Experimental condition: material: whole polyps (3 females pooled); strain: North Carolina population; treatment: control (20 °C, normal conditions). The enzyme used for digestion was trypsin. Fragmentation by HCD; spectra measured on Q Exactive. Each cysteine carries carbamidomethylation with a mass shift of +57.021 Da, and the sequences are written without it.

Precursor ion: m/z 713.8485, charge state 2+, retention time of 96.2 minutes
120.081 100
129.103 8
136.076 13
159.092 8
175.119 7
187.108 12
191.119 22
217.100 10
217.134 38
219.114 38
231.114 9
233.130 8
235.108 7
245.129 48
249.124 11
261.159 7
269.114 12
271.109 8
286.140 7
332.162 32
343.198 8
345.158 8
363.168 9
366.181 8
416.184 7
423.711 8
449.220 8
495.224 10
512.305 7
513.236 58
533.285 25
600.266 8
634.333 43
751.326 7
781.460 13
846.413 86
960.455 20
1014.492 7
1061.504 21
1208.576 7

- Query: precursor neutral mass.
  Multiplying (m/z − 1.00728) by 2 gives a neutral mass of 1425.682 Da.

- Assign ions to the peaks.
  imm F: 120.081
y1: 175.119
a2: 191.119
internal-PF-CO: 217.134
b2: 219.114
internal-FT-H2O: 231.114
internal-PF: 245.129
internal-FT: 249.124
internal-FTN-H2O: 345.158
internal-FTN: 363.168
b3: 366.181
y7^2: 423.711
b4-H2O: 449.220
y4: 533.285
y5: 634.333
y7: 846.413
y8: 960.455
y9: 1061.504
y10: 1208.576

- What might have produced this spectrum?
  FAFTNPDTPFNR 99%

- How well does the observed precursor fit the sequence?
  Using the theoretical m/z of 713.8411, one obtains an error of +10.3 ppm.

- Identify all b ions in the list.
  b2 and b3.